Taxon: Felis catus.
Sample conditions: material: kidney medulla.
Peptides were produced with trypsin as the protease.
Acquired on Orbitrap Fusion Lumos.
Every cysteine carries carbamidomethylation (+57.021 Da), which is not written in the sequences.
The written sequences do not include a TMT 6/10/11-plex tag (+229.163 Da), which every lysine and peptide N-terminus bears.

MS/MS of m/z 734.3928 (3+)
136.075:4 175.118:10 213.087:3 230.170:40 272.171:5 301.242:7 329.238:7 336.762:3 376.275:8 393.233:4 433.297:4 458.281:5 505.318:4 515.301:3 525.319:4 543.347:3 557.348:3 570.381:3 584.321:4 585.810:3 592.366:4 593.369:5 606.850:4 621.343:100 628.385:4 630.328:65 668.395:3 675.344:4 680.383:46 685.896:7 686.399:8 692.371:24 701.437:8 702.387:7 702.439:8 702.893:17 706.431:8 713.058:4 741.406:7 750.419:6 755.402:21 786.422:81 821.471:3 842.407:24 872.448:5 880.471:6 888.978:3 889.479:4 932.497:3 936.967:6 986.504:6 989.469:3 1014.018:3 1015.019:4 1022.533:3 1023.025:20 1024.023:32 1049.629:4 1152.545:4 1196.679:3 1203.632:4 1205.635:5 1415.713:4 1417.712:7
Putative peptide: VEGDPDFYKPGISYR 0.99
Monoisotopic mass: 2200.1570 Da | Matched intensity: 54% | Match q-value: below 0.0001 | Source protein: Spondin-1 (SPON1, A0ABI7XIF1) | Protein positions: 65-79 | Species: Felis catus
Ion assignments: y(11)++ at 786.422, b(4) at 630.328, y(9)++ at 680.383, intact tag at 230.170, y(6) at 692.371, b(6) at 842.407, b(9)++ at 755.402, y(1) at 175.118, a(1) at 301.242, b(1) at 329.238, y(14)++ at 936.967, b(12)-NH3++ at 880.471, b(2) at 458.281, y(13)++ at 872.448, y(7)++ at 525.319, y(6)-NH3 at 675.344, y(7) at 1049.629, immonium Y at 136.075, y(8)++ at 606.850, b(12)++ M+1 at 889.479, b(8) at 1152.545, b(13)++ at 932.497, b(3) at 515.301, b(7) at 989.469, int DP at 213.087, int FYK at 668.395, b(12)++ at 888.978